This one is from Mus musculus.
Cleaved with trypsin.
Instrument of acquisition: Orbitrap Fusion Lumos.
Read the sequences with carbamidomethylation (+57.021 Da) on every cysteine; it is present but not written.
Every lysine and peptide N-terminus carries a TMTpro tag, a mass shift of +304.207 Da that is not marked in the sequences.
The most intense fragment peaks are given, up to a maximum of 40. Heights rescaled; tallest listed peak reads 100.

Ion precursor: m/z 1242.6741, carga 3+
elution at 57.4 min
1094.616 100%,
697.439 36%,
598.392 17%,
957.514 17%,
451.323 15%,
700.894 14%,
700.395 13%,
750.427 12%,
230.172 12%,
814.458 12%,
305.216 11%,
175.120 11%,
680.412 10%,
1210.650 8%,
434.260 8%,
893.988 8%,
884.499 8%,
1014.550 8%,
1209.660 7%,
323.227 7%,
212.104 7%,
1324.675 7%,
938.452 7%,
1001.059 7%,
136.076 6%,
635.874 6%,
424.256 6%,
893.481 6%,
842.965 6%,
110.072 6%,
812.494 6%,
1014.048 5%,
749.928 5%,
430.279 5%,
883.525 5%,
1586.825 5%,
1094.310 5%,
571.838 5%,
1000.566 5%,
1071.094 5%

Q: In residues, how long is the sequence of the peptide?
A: Residues: 28.

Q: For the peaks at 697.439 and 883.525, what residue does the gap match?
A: Gap 186.086: tryptophan (W), residue mass 186.079.

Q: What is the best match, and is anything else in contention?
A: EEFKQEVEGTAGLLYVDDPNWPGIGVVR - 90%

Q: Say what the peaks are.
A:
136.076,imm Y
175.120,y_1
212.104,internal PN
305.216,cleaved tag
424.256,internal PGIGV
430.279,y_4
434.260,b_1
571.838,b_4²⁺
635.874,b_5²⁺
680.412,y_7-NH3
697.439,y_7
700.395,b_6²⁺
700.894,b_6²⁺+i
749.928,b_7²⁺
814.458,b_8²⁺
842.965,b_9²⁺
883.525,y_8
893.481,b_10²⁺
893.988,b_10²⁺+i
957.514,b_12²⁺
1014.048,b_13²⁺
1014.550,b_13²⁺+i
1094.616,y_10
1209.660,y_11
1324.675,y_12
1586.825,y_14